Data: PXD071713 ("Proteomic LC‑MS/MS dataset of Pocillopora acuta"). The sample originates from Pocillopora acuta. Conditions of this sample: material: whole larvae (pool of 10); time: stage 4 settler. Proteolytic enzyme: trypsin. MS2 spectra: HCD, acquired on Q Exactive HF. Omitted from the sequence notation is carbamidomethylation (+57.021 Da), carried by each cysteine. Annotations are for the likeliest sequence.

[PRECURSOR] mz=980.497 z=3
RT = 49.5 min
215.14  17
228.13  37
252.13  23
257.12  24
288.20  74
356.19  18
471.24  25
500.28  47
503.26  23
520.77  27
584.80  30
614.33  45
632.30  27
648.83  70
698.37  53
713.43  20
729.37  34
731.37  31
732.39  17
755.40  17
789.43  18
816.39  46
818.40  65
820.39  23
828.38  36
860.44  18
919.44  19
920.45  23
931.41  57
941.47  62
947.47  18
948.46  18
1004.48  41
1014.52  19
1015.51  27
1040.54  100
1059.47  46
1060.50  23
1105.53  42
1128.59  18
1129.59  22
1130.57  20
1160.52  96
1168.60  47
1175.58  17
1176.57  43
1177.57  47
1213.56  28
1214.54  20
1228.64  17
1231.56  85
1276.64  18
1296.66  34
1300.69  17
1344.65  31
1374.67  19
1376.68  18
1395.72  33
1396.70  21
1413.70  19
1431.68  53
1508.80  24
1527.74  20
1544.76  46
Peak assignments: 288.20 -> y2 +LR, 500.28 -> y4 +PD, 614.33 -> y5 +N, 816.39 -> y7 +SD, 931.41 -> y8 +D, 1059.47 -> y9 +Q, 1160.52 -> y10 +T, 1231.56 -> y11 +A, 1344.65 -> y12 +L, 1431.68 -> y13 +S, 1544.76 -> y14 +L, 828.38 -> b7, 941.47 -> b8 +L, 471.24 -> b8^2, 1040.54 -> b9 +V, 520.77 -> b9^2, 1168.60 -> b10 +Q, 584.80 -> b10^2, 1296.66 -> b11 +Q, 648.83 -> b11^2, 1395.72 -> b12 +V, 698.37 -> b12^2, 1508.80 -> b13 +L, 1213.56 -> y11-H2O, 1214.54 -> y11-NH3, 1527.74 -> y14-NH3, 1176.57 -> y21-NH3^2, 789.43 -> b14-H2O^2, 1374.67 -> b25-NH3^2, 228.13 -> internal VQ, 257.12 -> internal QQ, 356.19 -> internal VQQ
ID: RPTDTQELVQQVLSLATQDSDNPDLR (prob. 0.99)
Molecular formula: C122H203N37O47
Bonds covered: 16 of 25
Residues the ladder does not order: R1-E7, S20-D21, P23-D24, L25-R26